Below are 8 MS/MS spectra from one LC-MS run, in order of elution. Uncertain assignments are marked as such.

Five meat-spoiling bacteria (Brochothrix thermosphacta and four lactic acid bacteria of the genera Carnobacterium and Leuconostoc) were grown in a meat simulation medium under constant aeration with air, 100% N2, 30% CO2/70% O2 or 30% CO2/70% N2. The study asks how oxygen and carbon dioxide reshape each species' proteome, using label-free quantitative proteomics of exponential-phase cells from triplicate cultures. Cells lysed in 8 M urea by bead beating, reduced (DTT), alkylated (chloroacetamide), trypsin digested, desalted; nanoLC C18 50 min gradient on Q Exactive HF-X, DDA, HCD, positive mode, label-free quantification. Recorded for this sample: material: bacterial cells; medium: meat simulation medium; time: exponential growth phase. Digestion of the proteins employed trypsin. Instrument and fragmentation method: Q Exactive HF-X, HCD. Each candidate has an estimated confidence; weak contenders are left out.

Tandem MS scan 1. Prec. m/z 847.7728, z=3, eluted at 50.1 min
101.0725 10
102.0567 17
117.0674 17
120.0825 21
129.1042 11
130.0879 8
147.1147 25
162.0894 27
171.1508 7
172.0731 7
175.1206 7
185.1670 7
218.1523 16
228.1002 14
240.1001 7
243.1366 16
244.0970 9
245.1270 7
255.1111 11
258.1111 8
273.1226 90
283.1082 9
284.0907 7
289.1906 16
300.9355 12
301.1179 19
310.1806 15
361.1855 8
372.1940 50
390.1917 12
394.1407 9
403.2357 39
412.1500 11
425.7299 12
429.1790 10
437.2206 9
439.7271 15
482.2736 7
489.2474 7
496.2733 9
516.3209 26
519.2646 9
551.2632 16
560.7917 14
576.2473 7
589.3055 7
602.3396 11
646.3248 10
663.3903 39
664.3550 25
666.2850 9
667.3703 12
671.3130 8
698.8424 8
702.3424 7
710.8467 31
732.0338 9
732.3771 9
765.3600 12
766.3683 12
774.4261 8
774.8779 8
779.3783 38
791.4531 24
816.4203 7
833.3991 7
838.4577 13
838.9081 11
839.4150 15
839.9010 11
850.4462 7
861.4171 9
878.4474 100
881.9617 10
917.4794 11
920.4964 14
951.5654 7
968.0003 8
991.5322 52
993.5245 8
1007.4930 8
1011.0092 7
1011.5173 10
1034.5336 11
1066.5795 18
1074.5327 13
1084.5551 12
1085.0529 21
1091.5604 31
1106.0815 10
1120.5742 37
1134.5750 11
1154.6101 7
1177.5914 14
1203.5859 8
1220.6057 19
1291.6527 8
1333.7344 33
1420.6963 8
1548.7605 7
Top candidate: not identified
Measured neutral mass: 2540.297 Da

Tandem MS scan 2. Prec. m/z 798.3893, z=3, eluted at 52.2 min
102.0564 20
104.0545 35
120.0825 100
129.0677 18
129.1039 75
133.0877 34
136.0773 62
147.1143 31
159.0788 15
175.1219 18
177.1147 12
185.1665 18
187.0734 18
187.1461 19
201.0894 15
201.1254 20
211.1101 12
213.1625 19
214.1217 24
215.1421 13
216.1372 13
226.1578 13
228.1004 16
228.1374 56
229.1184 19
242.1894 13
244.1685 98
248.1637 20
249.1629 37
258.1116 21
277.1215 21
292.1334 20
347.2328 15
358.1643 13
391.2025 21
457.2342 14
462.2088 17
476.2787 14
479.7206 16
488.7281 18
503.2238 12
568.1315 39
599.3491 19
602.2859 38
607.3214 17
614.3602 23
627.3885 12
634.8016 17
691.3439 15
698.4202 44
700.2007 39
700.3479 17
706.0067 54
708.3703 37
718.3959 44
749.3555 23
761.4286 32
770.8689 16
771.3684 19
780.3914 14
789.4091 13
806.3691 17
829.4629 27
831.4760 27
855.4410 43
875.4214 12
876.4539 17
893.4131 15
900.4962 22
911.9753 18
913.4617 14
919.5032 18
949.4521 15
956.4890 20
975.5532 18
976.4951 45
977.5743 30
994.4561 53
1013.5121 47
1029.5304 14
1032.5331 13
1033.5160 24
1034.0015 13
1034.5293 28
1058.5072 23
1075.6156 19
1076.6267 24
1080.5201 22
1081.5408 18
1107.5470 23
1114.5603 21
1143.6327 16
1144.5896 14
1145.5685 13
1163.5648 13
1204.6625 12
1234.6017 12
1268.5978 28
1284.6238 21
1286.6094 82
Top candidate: SKGDDVFGSTIN(+0.98)GTGTFTMEVTK
Confidence: 90%
Modifications: deamidation on N12
Chemical formula: C102H161N25O39S
Precursor error: +14.9 ppm
Matched intensity: 35%
Measured neutral mass: 2392.146 Da
Identified fragments:
ion	m/z
Imm-E	102.0564
Imm-M	104.0545
Imm-F	120.0825
y1-H2O+	129.1039
y1+	147.1143
b2+	216.1372
y2+	248.1637
int(FGS)	292.1334
y3+	347.2328
int(VFGS)	391.2025
y4+	476.2787
b10-H2O++	488.7281
b6+	602.2859
y5+	607.3214
y12-H2O++	634.8016
y6-NH3+	691.3439
y13++	700.3479
y6+	708.3703
b7+	749.3555
y7+	855.4410
b9+	893.4131
y8+	956.4890
b10+	994.4561
y9+	1013.5121
b11+	1107.5470
y10+	1114.5603
y12-H2O+	1268.5978
y12+	1286.6094

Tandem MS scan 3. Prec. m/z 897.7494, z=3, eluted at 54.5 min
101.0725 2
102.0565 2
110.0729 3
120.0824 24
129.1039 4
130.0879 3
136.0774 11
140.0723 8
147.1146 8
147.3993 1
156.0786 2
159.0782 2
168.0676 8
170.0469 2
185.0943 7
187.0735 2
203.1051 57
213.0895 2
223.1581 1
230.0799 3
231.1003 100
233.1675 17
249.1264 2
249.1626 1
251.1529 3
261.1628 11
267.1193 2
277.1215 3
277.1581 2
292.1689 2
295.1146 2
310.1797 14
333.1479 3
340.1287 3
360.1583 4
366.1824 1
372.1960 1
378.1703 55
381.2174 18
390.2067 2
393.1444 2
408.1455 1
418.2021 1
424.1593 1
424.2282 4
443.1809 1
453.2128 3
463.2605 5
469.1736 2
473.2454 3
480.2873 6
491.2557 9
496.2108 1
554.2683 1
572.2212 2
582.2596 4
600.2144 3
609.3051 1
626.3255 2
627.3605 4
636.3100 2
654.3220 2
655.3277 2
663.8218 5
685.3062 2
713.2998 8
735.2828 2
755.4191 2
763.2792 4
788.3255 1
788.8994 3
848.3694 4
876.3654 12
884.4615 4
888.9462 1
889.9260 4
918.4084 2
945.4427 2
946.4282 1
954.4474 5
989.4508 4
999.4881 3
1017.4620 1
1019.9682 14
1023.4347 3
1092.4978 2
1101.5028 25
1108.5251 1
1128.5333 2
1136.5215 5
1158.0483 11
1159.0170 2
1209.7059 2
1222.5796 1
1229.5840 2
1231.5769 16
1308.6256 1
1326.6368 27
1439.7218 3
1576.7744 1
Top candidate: TEFLYM(+15.99)DSPDFPSEEDQFIAYK at M+3
Confidence: 85%
Modifications: oxidation on M6
Chemical formula: C123H170N24O42S
Matched intensity: 64%
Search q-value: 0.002
Measured neutral mass: 2690.226 Da (M+3 peak)
Identified fragments:
ion	m/z
Imm-Q	101.0725
Imm-E	102.0565
Imm-F	120.0824
y1-H2O+	129.1039
y1-NH3+	130.0879
Imm-Y	136.0774
y1+	147.1146
int(SP)	185.0943
a2+	203.1051
b2-H2O+	213.0895
b2+	231.1003
int(FL-CO)	233.1675
int(EF-CO)	249.1264
int(LY-CO)	249.1626
int(FL)	261.1628
int(EF)	277.1215
int(LY)	277.1581
y2-H2O+	292.1689
y2+	310.1797
b3-H2O+	360.1583
int(EFL-H2O)	372.1960
b3+	378.1703
y3+	381.2174
int(EFL)	390.2067
int(FLY)	424.2282
int(PSEE)	443.1809
a4+	463.2605
b4-H2O+	473.2454
b4+	491.2557
a5+	626.3255
b5-H2O+	636.3100
b5+	654.3220
b5+ 13C	655.3277
y11++	663.8218
y7+	884.4615
y10+	1229.5840
y11-H2O+	1308.6256
y11+	1326.6368

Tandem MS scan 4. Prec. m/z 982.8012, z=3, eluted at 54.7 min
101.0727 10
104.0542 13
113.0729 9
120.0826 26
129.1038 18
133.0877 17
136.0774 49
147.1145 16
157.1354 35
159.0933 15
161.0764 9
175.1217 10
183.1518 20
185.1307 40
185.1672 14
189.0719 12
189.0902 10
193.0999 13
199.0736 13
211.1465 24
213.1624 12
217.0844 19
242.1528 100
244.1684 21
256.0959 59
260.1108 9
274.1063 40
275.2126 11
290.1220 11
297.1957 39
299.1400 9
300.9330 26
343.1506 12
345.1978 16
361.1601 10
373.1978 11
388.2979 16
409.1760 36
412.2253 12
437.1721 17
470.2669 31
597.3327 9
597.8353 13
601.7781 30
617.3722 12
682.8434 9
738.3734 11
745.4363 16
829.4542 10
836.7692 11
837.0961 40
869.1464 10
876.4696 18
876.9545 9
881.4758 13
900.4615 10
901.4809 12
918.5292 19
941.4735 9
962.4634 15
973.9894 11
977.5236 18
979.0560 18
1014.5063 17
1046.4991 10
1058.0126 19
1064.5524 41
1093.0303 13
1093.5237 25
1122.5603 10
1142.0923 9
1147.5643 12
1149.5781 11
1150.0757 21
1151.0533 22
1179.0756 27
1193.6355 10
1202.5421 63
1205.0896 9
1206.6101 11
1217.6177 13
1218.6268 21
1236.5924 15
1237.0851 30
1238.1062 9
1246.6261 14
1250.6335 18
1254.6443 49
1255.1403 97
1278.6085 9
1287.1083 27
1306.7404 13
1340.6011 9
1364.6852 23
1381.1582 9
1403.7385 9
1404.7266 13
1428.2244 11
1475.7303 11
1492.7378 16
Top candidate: IAGMTDGGQSGAM(+15.99)FIQNWSTMQNDLKK at M+1
Confidence: 98%
Modifications: oxidation on M13
Chemical formula: C124H197N35O42S3
Matched intensity: 43%
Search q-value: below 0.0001
Measured neutral mass: 2945.382 Da (M+1 peak)
Identified fragments:
ion	m/z
Imm-Q	101.0727
Imm-M	104.0542
Imm-F	120.0826
y1-H2O+	129.1038
y1+	147.1145
a2+	157.1354
Imm-W	159.0933
b2+	185.1307
b3+	242.1528
int(TDG-H2O)	256.0959
int(AGM)	260.1108
int(TDG)	274.1063
y2+	275.2126
int(GMT)	290.1220
int(TMQ-H2O)	343.1506
a4+	345.1978
int(TMQ)	361.1601
b4+	373.1978
y3+	388.2979
y5+	617.3722
y11++	682.8434
y12-NH3++	738.3734
y6+	745.4363
y7+	876.4696
y14++	876.9545
y15-H2O++	941.4735
y8+	977.5236
y17++	1014.5063
y18++	1058.0126
y9+	1064.5524
y21++	1179.0756
y22++	1236.5924
y22++ 13C	1237.0851
y10+	1250.6335
y23-NH3++	1278.6085
y23++	1287.1083
b14+	1340.6011
y11+	1364.6852
y25++	1381.1582
y12-NH3+	1475.7303
y12+	1492.7378

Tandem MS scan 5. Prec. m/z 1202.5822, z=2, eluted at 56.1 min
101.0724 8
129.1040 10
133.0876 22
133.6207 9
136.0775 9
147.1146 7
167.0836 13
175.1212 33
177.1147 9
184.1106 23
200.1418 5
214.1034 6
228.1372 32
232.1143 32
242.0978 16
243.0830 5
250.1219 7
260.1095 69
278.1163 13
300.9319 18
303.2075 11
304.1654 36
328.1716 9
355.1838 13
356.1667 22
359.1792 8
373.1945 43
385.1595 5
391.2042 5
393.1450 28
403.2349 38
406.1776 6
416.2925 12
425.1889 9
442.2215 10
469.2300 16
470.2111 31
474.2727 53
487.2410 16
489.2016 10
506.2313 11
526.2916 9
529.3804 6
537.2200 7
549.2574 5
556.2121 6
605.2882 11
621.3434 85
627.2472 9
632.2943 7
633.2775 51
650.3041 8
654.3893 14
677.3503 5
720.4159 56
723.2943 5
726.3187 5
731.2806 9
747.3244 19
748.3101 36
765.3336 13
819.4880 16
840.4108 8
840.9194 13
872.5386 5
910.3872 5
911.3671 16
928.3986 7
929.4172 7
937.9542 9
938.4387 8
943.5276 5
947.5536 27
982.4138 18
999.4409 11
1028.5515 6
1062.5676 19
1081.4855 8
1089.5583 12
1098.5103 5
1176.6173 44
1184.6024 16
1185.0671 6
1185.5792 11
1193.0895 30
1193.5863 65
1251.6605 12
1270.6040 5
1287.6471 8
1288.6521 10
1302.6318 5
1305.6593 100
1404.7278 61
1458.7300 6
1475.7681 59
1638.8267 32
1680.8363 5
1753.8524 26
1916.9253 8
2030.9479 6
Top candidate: QMINYDYAVENDQVVFAVER at M+1
Confidence: 99%
Modifications: none
Chemical formula: C106H159N27O35S
Matched intensity: 71%
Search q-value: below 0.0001
Measured neutral mass: 2403.150 Da (M+1 peak)
Identified fragments:
ion	m/z
a1+	101.0724
Imm-Y	136.0775
y1+	175.1212
int(IN-CO)	200.1418
int(IN)	228.1372
a2+	232.1143
b2-H2O+	242.0978
b2-NH3+	243.0830
int(NY-CO)	250.1219
b2+	260.1095
int(NY)	278.1163
y2+	304.1654
b3-H2O+	355.1838
b3-NH3+	356.1667
int(MIN)	359.1792
b3+	373.1945
int(INY)	391.2042
int(NYD)	393.1450
y3+	403.2349
b4-H2O+	469.2300
b4-NH3+	470.2111
y4+	474.2727
b4+	487.2410
int(INYD)	506.2313
int(NYDY)	556.2121
y5+	621.3434
b5-H2O+	632.2943
b5-NH3+	633.2775
b5+	650.3041
y6+	720.4159
b6-H2O+	747.3244
b6-NH3+	748.3101
b6+	765.3336
y7+	819.4880
b7-H2O+	910.3872
b7-NH3+	911.3671
b7+	928.3986
b8-NH3+	982.4138
b8+	999.4409
y9+	1062.5676
b9-NH3+	1081.4855
b9+	1098.5103
y10+	1176.6173
y11-H2O+	1287.6471
y11-H2O+ 13C	1288.6521
y11+	1305.6593
y12+	1404.7278
y13-NH3+	1458.7300
y13+	1475.7681
y14+	1638.8267
y15+	1753.8524
y16+	1916.9253

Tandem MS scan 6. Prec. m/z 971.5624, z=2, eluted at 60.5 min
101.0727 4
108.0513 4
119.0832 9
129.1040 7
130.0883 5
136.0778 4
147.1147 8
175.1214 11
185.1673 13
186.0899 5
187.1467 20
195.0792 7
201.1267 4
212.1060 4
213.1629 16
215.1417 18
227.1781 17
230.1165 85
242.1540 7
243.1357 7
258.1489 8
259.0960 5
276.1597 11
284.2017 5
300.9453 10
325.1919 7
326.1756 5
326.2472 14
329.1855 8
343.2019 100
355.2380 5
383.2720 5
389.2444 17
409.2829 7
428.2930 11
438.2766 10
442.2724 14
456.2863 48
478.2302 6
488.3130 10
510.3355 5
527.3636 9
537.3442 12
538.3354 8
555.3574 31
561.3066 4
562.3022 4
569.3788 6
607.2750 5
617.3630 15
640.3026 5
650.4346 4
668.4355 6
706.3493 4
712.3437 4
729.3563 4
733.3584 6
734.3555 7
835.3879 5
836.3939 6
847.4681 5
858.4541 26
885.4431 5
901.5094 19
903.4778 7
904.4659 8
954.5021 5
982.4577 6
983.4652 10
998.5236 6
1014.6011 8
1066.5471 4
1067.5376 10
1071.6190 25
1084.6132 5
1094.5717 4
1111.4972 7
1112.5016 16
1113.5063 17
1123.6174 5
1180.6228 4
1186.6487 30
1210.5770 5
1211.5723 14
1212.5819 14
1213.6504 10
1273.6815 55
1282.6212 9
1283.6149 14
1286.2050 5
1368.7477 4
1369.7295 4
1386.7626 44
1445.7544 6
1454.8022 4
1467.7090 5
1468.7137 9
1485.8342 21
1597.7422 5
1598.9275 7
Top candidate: TQLLVLSN(+0.98)GLGNIEVIEK at M+1
Confidence: 90%
Modifications: deamidation on N8
Chemical formula: C86H149N21O29
Matched intensity: 63%
Measured neutral mass: 1941.110 Da (M+1 peak)
Identified fragments:
ion	m/z
Imm-Q	101.0727
y1-H2O+	129.1040
y1-NH3+	130.0883
y1+	147.1147
int(LV-CO)	185.1673
int(LS)	201.1267
b2-H2O+	212.1060
int(LV)	213.1629
int(IE-CO)	215.1417
int(LL)	227.1781
b2+	230.1165
int(QL)	242.1540
int(IE)	243.1357
y2-H2O+	258.1489
y2+	276.1597
b3-H2O+	325.1919
b3-NH3+	326.1756
int(LLV)	326.2472
b3+	343.2019
int(QLL)	355.2380
y3+	389.2444
a4+	428.2930
b4-H2O+	438.2766
b4+	456.2863
y4+	488.3130
a5+	527.3636
b5-H2O+	537.3442
b5-NH3+	538.3354
b5+	555.3574
y5+	617.3630
b6-H2O+	650.4346
b6+	668.4355
y8+	901.5094
y9+	1014.6011
y10+	1071.6190
y11+	1186.6487
y12+	1273.6815
y13-H2O+	1368.7477
y13-NH3+	1369.7295
y13+	1386.7626
y14+	1485.8342
y15+	1598.9275

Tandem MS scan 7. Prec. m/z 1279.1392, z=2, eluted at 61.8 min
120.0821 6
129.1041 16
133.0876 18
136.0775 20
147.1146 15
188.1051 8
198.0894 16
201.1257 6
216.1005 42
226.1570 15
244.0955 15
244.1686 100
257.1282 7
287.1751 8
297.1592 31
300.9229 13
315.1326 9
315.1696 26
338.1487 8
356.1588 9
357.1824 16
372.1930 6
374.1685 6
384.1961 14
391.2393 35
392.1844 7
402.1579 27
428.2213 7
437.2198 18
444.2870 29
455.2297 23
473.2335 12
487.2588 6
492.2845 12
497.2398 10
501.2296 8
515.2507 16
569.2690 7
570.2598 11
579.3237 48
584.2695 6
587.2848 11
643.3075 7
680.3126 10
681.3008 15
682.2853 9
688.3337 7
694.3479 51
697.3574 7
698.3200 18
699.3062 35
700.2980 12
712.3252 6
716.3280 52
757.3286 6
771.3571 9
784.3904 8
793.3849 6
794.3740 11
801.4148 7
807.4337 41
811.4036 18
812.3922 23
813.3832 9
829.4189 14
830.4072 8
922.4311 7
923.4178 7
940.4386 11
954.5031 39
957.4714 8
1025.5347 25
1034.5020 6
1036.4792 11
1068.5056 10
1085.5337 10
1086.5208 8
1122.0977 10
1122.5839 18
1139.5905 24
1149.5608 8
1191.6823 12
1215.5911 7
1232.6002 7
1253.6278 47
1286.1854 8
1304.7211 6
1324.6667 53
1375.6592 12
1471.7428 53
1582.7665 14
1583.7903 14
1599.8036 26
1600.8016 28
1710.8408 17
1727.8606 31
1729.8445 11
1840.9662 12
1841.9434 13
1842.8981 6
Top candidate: NTVSANEIQQFANNAFLDSTFPK at M+1
Confidence: 99%
Modifications: none
Chemical formula: C113H170N30O38
Matched intensity: 70%
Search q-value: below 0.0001
Measured neutral mass: 2556.264 Da (M+1 peak)
Identified fragments:
ion	m/z
Imm-F	120.0821
y1-H2O+	129.1041
y1+	147.1146
a2+	188.1051
b2-H2O+	198.0894
int(TV)	201.1257
b2+	216.1005
y2-H2O+	226.1570
int(NE)	244.0955
y2+	244.1686
int(QQ)	257.1282
a3+	287.1751
b3-H2O+	297.1592
int(ANE)	315.1326
b3+	315.1696
int(NEI)	357.1824
int(VSAN)	372.1930
b4-H2O+	384.1961
y3+	391.2393
int(ANEI)	428.2213
b5-H2O+	455.2297
y4+	492.2845
b6-H2O+	569.2690
b6-NH3+	570.2598
y5+	579.3237
b6+	587.2848
a7+	688.3337
y6+	694.3479
b7-H2O+	698.3200
b7-NH3+	699.3062
b7+	716.3280
a8+	801.4148
y7+	807.4337
b8-H2O+	811.4036
b8-NH3+	812.3922
b8+	829.4189
b9-NH3+	940.4386
y8+	954.5031
b9+	957.4714
y9+	1025.5347
b10-NH3+	1068.5056
b10+	1085.5337
y10+	1139.5905
b11-NH3+	1215.5911
b11+	1232.6002
y11+	1253.6278
y12+	1324.6667
y13+	1471.7428
y14-NH3+	1582.7665
y14+	1599.8036
y14+ 13C	1600.8016
y15-NH3+	1710.8408
y15+	1727.8606

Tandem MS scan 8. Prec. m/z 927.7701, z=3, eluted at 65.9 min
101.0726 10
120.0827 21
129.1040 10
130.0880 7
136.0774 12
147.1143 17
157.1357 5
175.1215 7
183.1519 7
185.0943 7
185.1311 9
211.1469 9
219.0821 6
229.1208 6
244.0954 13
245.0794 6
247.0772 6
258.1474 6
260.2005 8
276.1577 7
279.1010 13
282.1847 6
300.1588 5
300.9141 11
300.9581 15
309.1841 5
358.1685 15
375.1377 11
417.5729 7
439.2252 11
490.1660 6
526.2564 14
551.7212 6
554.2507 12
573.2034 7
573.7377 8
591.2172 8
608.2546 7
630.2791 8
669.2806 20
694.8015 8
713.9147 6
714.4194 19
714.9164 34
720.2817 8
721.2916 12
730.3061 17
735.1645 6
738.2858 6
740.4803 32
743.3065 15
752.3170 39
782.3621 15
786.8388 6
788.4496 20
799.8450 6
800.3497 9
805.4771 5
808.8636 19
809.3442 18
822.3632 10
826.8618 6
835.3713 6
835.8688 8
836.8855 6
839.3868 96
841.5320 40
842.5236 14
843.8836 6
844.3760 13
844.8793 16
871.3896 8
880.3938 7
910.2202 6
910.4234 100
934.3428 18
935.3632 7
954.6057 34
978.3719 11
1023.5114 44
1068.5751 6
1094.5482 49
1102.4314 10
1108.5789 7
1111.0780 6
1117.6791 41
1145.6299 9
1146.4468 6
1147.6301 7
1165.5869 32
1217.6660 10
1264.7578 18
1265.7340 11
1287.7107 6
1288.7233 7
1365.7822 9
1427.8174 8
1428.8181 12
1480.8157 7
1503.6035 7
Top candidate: SPTTTSYDTPALEDLAAIAGLDDYEK + an aluminium ion in place of three protons (+23.958 Da) (site open)
Confidence: 90%
Measured neutral mass: 2780.288 Da
Identified fragments:
ion	m/z
y1-H2O+	129.1040
y1-NH3+	130.0880
Imm-Y	136.0774
y1+	147.1143
b2+	185.0943
a3+	258.1474
y2+	276.1577
int(PAL)	282.1847
int(PTT)	300.1588
y3+	439.2252
int(PALED)	526.2564
y4+	554.2507
y5+	669.2806
y6+	782.3621
y7-NH3+	822.3632
y7+	839.3868
y8+	910.4234
b9+	978.3719
y9+	1023.5114
y10+	1094.5482
y11+	1165.5869